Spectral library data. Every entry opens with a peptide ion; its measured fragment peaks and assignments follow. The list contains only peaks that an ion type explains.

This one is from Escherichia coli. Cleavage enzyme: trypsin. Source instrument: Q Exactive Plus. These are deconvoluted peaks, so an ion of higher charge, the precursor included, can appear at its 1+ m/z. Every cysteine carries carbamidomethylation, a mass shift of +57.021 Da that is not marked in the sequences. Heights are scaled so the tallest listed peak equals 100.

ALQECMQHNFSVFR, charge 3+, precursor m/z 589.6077
[
{101.071, 10} (immonium Q)
{110.071, 3} (immonium H)
{120.081, 3} (immonium F)
{133.043, 3} (immonium C(cam))
{157.134, 46} (a2)
{175.119, 6} (y1)
{185.129, 15} (b2)
{242.149, 2} (internal-LQ)
{258.108, 2} (internal-QE)
{305.161, 1} (y2-NH3)
{313.186, 1} (b3)
{322.186, 3} (y2)
{418.137, 2} (internal-QEC)
{421.255, 3} (y3)
{453.732, 7} (y7^2+)
{508.290, 9} (y4)
{508.754, 5} (y8-H2O^2+)
{509.248, 3} (y8-NH3^2+)
{654.782, 3} (y10-NH3^2+)
{769.397, 17} (y6)
{848.390, 1} (y13^2+)
{906.459, 13} (y7)
{1034.506, 5} (y8)
{1165.559, 9} (y9)
{1325.586, 27} (y10)
{1436.619, 15} (y11-H2O)
{1454.628, 40} (y11)
{1564.676, 23} (y12-H2O)
{1565.665, 100} (y12-NH3)
{1582.686, 25} (y12)
]
Reliability: secure, 99%

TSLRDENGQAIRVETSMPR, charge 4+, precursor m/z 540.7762
[
{101.071, 18} (immonium Q)
{102.056, 4} (immonium E)
{161.092, 11} (a2)
{175.119, 8} (y1)
{186.087, 6} (internal-GQ)
{189.087, 13} (b2)
{257.124, 5} (internal-GQA)
{437.205, 3} (b8^2+)
{536.276, 7} (prec-H2O^4+)
{620.310, 3} (y16^3+)
{702.337, 4} (b6)
{816.381, 4} (b7)
{1088.589, 31} (y9)
{1159.625, 100} (y10)
{1287.670, 13} (y11)
{1344.699, 27} (y12)
{1954.971, 34} (y17-NH3)
{1972.001, 86} (y17)
{2042.003, 28} (y18-NH3)
{2059.039, 50} (y18)
]
Reliability: secure, 99%

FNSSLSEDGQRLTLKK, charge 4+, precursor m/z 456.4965
[
{102.055, 21} (immonium E)
{120.081, 79} (immonium F)
{129.103, 80} (y1-H2O)
{130.086, 26} (y1-NH3)
{147.113, 49} (y1)
{245.093, 6} (b2-NH3)
{262.118, 21} (b2)
{275.208, 8} (y2)
{331.143, 4} (b3-H2O)
{388.292, 5} (y3)
{418.173, 19} (b4-H2O)
{585.334, 7} (y10-H2O^2+)
{629.352, 5} (y11-NH3^2+)
{694.390, 7} (y12^2+)
{943.604, 45} (y8)
{1058.629, 75} (y9)
{1187.671, 55} (y10)
{1274.707, 100} (y11)
]
Reliability: secure, 99%

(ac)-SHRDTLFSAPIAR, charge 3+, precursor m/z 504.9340
[
{102.056, 10} (a1)
{110.071, 28} (immonium H)
{120.081, 100} (immonium F)
{175.119, 29} (y1)
{228.649, 17} (y4^2+)
{246.154, 6} (y2)
{320.147, 14} (b5^2+)
{456.295, 64} (y4)
{484.733, 10} (b8-H2O^2+)
{527.332, 7} (y5)
{614.361, 46} (y6)
{639.283, 11} (b5)
{752.364, 47} (b6)
{761.433, 28} (y7)
]
Reliability: secure, 99%